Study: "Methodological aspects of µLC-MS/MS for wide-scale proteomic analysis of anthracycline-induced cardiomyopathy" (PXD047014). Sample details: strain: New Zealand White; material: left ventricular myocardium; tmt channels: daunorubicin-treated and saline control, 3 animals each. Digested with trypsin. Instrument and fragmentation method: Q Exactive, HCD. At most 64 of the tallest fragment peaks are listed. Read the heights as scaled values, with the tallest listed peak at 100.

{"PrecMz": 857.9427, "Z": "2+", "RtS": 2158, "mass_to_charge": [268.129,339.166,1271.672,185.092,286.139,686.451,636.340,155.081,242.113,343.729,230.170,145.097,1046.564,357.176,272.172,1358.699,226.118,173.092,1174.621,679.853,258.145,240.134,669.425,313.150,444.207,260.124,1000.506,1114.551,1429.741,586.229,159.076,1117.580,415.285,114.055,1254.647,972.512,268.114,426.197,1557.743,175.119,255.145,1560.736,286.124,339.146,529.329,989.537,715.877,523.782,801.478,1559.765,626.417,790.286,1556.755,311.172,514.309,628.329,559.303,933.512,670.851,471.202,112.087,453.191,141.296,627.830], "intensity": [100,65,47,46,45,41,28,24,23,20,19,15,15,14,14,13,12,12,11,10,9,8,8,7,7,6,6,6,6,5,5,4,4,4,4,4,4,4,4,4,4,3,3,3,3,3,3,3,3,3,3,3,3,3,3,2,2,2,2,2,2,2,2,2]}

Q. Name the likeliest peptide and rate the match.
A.
1) [Acetyl]-AATASPGAGGMDGK[TMT6plex]PR: 99%

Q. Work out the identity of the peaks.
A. 112.087 is R-NH3 immonium, 114.055 is b1, 145.097 is int. AT-CO, 155.081 is int. PG, 159.076 is int. AS, 173.092 is int. AT, 175.119 is y1, 185.092 is b2, 226.118 is int. PGA, 230.170 is whole tag, 242.113 is int. SPG, 255.145 is y2-NH3, 258.145 is a3, 260.124 is int. TAS, 268.129 is b3-H2O, 272.172 is y2, 286.139 is b3, 313.150 is int. ASPG, 339.166 is b4-H2O, 357.176 is b4, 415.285 is int. GK[TMT6plex], 426.197 is b5-H2O, 444.207 is b5, 471.202 is int. PGAGGM, 523.782 is y8^2, 559.303 is y9^2, 627.830 is y11-NH3^2, 628.329 is y11-NH3^2 M+1, 636.340 is y11^2, 669.425 is y4-NH3, 670.851 is y12-H2O^2, 679.853 is y12^2, 686.451 is y4, 801.478 is y5, 972.512 is y7-NH3, 989.537 is y7, 1046.564 is y8, 1174.621 is y10, 1254.647 is y11-NH3, 1271.672 is y11, 1358.699 is y12, 1429.741 is y13

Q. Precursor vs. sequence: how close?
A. Computed m/z 857.9408, giving +2.2 ppm error.

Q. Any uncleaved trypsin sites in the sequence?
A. There are none.

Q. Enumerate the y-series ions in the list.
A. y1, y2, y4, y5, y7, y8, y9, y10, y11, y12 and y13.

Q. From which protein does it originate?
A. Mitochondrial 2-oxoglutarate/malate carrier protein (SLC25A11, G1SER3), residues 2 to 17.